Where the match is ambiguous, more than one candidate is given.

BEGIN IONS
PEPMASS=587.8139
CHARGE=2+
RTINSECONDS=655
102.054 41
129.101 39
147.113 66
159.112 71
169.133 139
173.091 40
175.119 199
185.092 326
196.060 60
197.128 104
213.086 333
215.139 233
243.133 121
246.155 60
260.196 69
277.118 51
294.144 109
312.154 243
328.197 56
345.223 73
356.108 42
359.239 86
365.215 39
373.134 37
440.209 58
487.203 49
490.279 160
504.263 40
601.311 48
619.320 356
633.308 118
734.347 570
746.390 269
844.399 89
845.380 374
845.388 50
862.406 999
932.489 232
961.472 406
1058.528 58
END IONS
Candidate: ELSVLEEDIK
Reliability: very high, 99%
Modified residues: none
Elemental formula: C51H87N11O20
Calculated monoisotopic mass: 1173.6129 Da
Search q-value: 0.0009
Measured neutral mass: 1173.613 Da
Identified fragments: [(102.054, "a1"), (129.101, "y1-H2O"), (147.113, "y1"), (215.139, "a2"), (243.133, "b2"), (260.196, "y2"), (312.154, "b3-H2O"), (487.203, "int. LEED"), (504.263, "y4"), (633.308, "y5"), (746.390, "y6"), (932.489, "y8")]

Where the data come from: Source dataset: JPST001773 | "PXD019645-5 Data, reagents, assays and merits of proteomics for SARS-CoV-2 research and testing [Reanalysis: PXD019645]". The protease here was trypsin. The experiment used Orbitrap Fusion Lumos as its mass spectrometer.